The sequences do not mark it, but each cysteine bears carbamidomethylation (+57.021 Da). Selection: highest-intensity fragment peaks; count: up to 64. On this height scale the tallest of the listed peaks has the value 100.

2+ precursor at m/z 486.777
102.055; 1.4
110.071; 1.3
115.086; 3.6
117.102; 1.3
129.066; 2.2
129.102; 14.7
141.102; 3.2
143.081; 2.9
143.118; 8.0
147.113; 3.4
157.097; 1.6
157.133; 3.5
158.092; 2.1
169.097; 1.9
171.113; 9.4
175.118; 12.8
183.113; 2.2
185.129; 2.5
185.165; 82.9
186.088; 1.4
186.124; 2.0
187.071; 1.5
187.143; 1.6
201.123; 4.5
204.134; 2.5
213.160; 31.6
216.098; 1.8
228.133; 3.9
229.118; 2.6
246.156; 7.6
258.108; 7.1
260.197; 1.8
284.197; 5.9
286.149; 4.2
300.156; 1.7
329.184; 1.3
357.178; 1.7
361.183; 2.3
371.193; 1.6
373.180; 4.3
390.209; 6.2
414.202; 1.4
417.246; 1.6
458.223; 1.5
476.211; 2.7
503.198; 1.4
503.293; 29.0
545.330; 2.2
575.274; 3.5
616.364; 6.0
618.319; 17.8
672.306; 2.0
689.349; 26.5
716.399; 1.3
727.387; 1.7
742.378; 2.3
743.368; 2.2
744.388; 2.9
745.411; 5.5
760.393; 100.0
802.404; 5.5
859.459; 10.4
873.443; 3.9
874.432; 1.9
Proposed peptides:
1. LVAADLSQR 99%
Mods: none
Formula: C41H73N13O14
Theoretical neutral mass: 971.5400 Da
Explained intensity: 73%
Protein: Extra-cytoplasmic solute receptor (bugT, Q1LGM4)
Neutral mass: 971.539 Da
Assignments: y1 at 175.118, y3 at 390.209, y4 at 503.293, y5 at 618.319, y7 at 760.393, y8 at 859.459, b2 at 213.160, b3 at 284.197, y1-NH3 at 158.092, y2-NH3 at 286.149, y3-NH3 at 373.180, y7-H2O at 742.378, y7-NH3 at 743.368, a2 at 185.165, int AA-CO at 115.086, int AA at 143.081, int VA-CO at 143.118, int VA at 171.113, int LS-H2O at 183.113, int AD at 187.071, int LS at 201.123, int SQ at 216.098, int DL at 229.118, int AAD at 258.108, int ADL at 300.156, int AADL at 371.193
Apparently also in the isolation window: AGVEAGEVIK (2+), giving b2 at 129.066, y1 at 147.113, b3 at 228.133, y2 at 260.197, b4 at 357.178, y5 at 545.330, y6 at 616.364, y7 at 745.411

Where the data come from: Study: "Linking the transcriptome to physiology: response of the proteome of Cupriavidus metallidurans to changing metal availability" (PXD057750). Species: Cupriavidus metallidurans CH34. Sample conditions: medium: Tris-buffered mineral salt medium with sodium gluconate. Proteins were subjected to digestion with trypsin. Measured on Orbitrap Exploris 480 (HCD).